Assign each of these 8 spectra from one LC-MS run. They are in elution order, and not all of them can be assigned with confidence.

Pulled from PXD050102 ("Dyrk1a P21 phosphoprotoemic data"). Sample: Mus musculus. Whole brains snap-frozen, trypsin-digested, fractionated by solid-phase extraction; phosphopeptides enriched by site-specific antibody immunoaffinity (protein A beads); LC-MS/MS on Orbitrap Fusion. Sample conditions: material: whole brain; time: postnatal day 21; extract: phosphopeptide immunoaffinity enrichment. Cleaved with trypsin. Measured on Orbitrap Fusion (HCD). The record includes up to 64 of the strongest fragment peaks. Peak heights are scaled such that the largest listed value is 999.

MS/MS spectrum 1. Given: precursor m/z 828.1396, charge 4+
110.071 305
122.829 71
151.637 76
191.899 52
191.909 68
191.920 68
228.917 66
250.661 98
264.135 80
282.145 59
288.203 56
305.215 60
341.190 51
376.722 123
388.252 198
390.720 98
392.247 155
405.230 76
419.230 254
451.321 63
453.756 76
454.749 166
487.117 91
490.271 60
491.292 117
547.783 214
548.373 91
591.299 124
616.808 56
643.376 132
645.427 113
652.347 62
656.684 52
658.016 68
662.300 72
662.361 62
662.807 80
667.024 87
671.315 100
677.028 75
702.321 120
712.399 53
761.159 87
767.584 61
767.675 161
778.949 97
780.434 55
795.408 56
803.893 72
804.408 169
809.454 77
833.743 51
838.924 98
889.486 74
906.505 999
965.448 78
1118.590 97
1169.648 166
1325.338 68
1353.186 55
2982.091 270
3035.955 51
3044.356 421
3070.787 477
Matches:
* [TMTpro]-SPPGHGAADSC[Carbamidomethyl]PPS[Phospho]PPSAHPDPPPPTELR 85%
* [TMTpro]-SPPGHGAADSC[Carbamidomethyl]PPSPPS[Phospho]AHPDPPPPTELR 15%
The site of the modification is ambiguous.
Chemical formula: C134[13C]7H215N38[15N]2O48PS | Precursor error: +1.4 ppm | Bond coverage: 15 of 28 | Observed mass: 3308.529 Da
Peak labels (top candidate):
288.203: y2
712.399: y6
809.454: y7
405.230: y7^2
906.505: y8
453.756: y8^2
1118.590: y10
804.408: y15^2
392.247: b1
643.376: b4
780.434: b5
390.720: b5^2
419.230: b6^2
454.749: b7^2
490.271: b8^2
547.783: b9^2
591.299: b10^2
671.315: b11^2
889.486: y8-NH3
795.408: y15-H2O^2
838.924: y16-H3PO4^2
264.135: int PPS-H2O
282.145: int PPS
110.071: imm(H)
305.215: whole tag

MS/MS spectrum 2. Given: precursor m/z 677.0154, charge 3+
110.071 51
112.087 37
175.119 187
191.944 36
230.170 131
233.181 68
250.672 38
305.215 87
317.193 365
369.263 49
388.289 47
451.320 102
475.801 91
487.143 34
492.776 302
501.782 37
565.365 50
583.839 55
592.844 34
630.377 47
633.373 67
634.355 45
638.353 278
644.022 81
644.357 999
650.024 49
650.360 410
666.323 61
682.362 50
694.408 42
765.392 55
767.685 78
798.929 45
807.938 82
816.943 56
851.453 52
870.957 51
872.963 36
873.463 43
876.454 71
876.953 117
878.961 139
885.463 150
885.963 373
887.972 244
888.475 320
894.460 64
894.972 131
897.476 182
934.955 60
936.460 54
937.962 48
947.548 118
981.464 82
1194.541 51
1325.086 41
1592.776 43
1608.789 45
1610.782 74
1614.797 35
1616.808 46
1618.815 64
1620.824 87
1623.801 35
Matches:
* [TMTpro]-K[TMTpro]GSS[Phospho]SEVFSDAAR 75%
* [TMTpro]-K[TMTpro]GS[Phospho]SSEVFSDAAR 25%
The site of the modification is ambiguous.
Observed mass: 2028.024 Da
Peak labels (top candidate):
175.119: y1
317.193: y3
666.323: y6
765.392: y7
981.464: y9
369.263: b1^2
682.362: b7^2
1194.541: y12-H3PO4
475.801: b4-H3PO4^2
583.839: b6-H3PO4^2
633.373: b7-H3PO4^2
807.938: b10-H3PO4^2
644.357: precursor-H3PO4^3
112.087: imm(R-NH3)
305.215: whole tag

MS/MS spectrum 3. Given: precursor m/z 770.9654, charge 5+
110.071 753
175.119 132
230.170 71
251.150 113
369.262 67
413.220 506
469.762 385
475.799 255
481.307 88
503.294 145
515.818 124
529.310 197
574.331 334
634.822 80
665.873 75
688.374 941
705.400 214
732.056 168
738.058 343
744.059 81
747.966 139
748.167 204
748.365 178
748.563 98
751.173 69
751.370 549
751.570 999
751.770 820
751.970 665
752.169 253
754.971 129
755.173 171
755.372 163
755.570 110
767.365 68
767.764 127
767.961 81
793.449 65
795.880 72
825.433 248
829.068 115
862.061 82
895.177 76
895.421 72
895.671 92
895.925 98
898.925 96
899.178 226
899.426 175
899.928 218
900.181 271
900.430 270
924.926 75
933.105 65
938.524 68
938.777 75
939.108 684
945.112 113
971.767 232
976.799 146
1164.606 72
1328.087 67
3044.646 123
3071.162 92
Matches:
* [TMTpro]-K[TMTpro]SHS[Phospho]ANDSEEFFREDDSGADLHNATNLR 75%
* [TMTpro]-K[TMTpro]S[Phospho]HSANDSEEFFREDDSGADLHNATNLR 15%
The site of the modification is ambiguous.
Observed mass: 3849.791 Da
Peak labels (top candidate):
175.119: y1
503.294: y4
574.331: y5
688.374: y6
825.433: y7
413.220: y7^2
938.524: y8
469.762: y8^2
634.822: y12^2
369.262: b1^2
481.307: b3^2
971.767: b20^3
515.818: b4-H3PO4^2
665.873: b7-H3PO4^2
751.370: precursor-H3PO4^5
767.365: precursor-H2O^5
110.071: imm(H)
751.570: precursor-H3PO4^5 13C
751.770: precursor-H3PO4^5 13C2
751.970: precursor-H3PO4^5 13C3

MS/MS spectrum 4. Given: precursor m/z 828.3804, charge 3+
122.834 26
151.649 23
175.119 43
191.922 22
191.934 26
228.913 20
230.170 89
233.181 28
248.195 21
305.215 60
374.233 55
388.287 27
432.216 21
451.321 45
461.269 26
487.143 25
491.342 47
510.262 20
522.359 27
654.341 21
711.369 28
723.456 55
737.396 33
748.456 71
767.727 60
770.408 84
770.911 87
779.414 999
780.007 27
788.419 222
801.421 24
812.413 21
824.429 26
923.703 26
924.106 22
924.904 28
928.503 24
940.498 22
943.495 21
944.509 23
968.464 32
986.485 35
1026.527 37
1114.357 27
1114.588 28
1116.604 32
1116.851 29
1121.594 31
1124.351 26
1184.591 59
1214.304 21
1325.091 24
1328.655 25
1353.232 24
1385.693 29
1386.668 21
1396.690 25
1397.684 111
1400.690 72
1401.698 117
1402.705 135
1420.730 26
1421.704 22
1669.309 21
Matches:
* [TMTpro]-DAYGTSSLSSSSNSGS[Phospho]C[Carbamidomethyl]K[TMTpro] 50%
* [TMTpro]-DAYGTSSLSSSSNS[Phospho]GSC[Carbamidomethyl]K[TMTpro] 20%
* [TMTpro]-DAYGTSSLSSSS[Phospho]NSGSC[Carbamidomethyl]K[TMTpro] 5%
* [TMTpro]-DAYGTSSLS[Phospho]SSSNSGSC[Carbamidomethyl]K[TMTpro] 5%
The site of the modification is ambiguous.
Observed mass: 2482.119 Da
Peak labels (top candidate):
451.321: y1
654.341: b3
711.369: b4
812.413: b5
986.485: b7
737.396: y4-H3PO4
824.429: y5-H3PO4
968.464: b7-H2O
305.215: whole tag

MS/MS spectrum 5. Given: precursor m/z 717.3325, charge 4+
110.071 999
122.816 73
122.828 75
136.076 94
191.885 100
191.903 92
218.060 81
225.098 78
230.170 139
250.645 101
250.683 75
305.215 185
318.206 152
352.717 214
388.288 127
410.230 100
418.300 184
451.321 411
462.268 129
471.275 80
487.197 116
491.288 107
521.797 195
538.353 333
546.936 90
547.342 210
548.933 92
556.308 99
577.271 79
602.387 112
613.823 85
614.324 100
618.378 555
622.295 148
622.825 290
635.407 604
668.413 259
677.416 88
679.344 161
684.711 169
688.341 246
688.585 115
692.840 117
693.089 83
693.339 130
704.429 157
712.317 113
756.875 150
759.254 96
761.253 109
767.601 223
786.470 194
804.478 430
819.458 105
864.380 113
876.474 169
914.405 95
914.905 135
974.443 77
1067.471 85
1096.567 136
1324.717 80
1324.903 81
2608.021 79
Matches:
* [TMTpro]-LEAVSHTSDMHC[Carbamidomethyl]GYGDS[Phospho]PSK[TMTpro] 99%
Chemical formula: C105[13C]14H187N28[15N]4O43PS2 | Precursor error: +1.7 ppm | Bond coverage: 13 of 19 | Observed mass: 2865.301 Da
Peak labels:
451.321: y1
538.353: y2
635.407: y3
318.206: y3^2
418.300: b1
547.342: b2
618.378: b3
804.478: b5
471.275: b6^2
521.797: b7^2
622.825: b9^2
688.341: b10^2
756.875: b11^2
577.271: b13^3
704.429: y4-H3PO4
352.717: y4-H3PO4^2
819.458: y5-H3PO4
410.230: y5-H3PO4^2
876.474: y6-H3PO4
1096.567: y8-H3PO4
914.405: y14-H3PO4^2
786.470: b5-H2O
462.268: b6-H2O^2
556.308: b8-H2O^2
613.823: b9-H2O^2
679.344: b10-H2O^2
1067.471: b17-H3PO4^2
692.840: precursor-H3PO4^4
218.060: int C[Carbamidomethyl]G
225.098: int SH
110.071: imm(H)
136.076: imm(Y)
305.215: whole tag
614.324: b9-H2O^2 13C
693.089: precursor-H3PO4^4 13C
693.339: precursor-H3PO4^4 13C2
914.905: y14-H3PO4^2 13C

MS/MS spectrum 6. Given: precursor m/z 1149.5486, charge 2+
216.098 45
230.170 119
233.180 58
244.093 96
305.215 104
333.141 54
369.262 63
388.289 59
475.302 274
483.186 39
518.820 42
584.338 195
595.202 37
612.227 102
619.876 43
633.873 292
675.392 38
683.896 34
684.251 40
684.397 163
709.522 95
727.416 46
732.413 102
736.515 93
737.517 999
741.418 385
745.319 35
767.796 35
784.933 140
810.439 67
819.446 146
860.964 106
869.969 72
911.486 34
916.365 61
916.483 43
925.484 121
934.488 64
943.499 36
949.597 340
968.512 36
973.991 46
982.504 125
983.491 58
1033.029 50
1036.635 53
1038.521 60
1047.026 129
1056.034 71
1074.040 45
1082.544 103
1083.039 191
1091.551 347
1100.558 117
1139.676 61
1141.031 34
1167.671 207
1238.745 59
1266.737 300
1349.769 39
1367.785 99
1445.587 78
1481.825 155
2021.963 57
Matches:
* [TMTpro]-K[TMTpro]PDSMVTNSS[Phospho]TENEA 90%
Chemical formula: C79[13C]14H155N20[15N]4O38PS | Precursor error: +3.6 ppm | Bond coverage: 9 of 14 | Observed mass: 2297.083 Da
Peak labels:
333.141: y3
737.517: b1
949.597: b3
1036.635: b4
1167.671: b5
1266.737: b6
1367.785: b7
684.397: b7^2
1481.825: b8
741.418: b8^2
784.933: b9^2
1349.769: b7-H2O
675.392: b7-H2O^2
732.413: b8-H2O^2
819.446: b10-H3PO4^2
869.969: b11-H3PO4^2
934.488: b12-H3PO4^2
1056.034: b14-H3PO4^2
709.522: a1
1139.676: a5
1238.745: a6
1100.558: precursor-H3PO4^2
1141.031: precursor-NH3^2
216.098: int TN
244.093: int EN
305.215: whole tag

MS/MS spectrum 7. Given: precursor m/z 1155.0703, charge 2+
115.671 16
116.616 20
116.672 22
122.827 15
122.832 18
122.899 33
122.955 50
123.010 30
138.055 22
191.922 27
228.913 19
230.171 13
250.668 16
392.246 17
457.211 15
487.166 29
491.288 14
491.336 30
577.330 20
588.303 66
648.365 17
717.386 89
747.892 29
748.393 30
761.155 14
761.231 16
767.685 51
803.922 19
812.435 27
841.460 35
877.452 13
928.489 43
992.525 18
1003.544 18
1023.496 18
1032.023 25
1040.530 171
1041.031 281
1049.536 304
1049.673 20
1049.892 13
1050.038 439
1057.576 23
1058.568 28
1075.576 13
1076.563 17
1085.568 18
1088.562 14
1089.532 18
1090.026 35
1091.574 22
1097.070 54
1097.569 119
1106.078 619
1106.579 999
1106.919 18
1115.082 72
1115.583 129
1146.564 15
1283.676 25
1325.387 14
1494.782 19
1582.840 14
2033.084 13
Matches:
* [TMTpro]-SGQAS[Phospho]PSRPESPRPPFDL 98%
Chemical formula: C91[13C]7H155N26[15N]2O34P | Precursor error: +3.8 ppm | Bond coverage: 9 of 17 | Observed mass: 2308.126 Da
Peak labels:
588.303: y5
841.460: y7
928.489: y8
1494.782: y13
747.892: y13^2
392.246: b1
577.330: b3
648.365: b4
1032.023: b16^2
1089.532: b17^2
717.386: b5-H3PO4
1057.576: b8-H3PO4
1283.676: b10-H3PO4
812.435: b13-H3PO4^2
1023.496: b16-NH3^2
1040.530: b17-H3PO4^2
1106.078: precursor-H3PO4^2
1146.564: precursor-NH3^2
457.211: int PPFD
748.393: y13^2 13C
1041.031: b17-H3PO4^2 13C
1090.026: b17^2 13C
1106.579: precursor-H3PO4^2 13C

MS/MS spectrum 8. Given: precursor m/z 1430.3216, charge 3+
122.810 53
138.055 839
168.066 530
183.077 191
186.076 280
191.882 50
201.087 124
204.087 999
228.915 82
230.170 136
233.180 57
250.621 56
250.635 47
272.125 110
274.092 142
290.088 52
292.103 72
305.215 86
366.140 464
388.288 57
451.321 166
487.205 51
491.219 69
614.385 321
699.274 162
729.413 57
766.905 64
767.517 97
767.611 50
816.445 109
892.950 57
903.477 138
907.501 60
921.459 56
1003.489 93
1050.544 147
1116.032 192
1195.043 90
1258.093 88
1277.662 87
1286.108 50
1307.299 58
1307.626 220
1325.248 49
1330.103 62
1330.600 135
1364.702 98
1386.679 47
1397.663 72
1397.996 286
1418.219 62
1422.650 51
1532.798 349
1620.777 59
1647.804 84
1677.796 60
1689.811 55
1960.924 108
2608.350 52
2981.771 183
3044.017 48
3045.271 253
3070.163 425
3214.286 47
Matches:
* [Acetyl]-SAAPAYS[Phospho]EDK[TMTpro]GGSAGPGEPEYGHDPASGGIFSSDYK[TMTpro] 70%
* [Acetyl]-SAAPAYSEDK[TMTpro]GGS[Phospho]AGPGEPEYGHDPASGGIFSSDYK[TMTpro] 30%
The site of the modification is ambiguous.
Observed mass: 4287.943 Da
Peak labels (top candidate):
451.321: y1
614.385: y2
729.413: y3
816.445: y4
903.477: y5
1050.544: y6
1277.662: y9
1364.702: y10
1532.798: y12
766.905: y12^2
1647.804: y13
892.950: y14^2
921.459: y15^2
1116.032: y18^2
1286.108: y22^2
1960.924: y32^2
201.087: b2
272.125: b3
183.077: b2-H2O
1620.777: b14-H3PO4
1677.796: b15-H3PO4
1330.103: b24-H3PO4^2
1397.663: precursor-H3PO4^3
699.274: int PEYGHD
305.215: whole tag
1330.600: b24-H3PO4^2 13C
1397.996: precursor-H3PO4^3 13C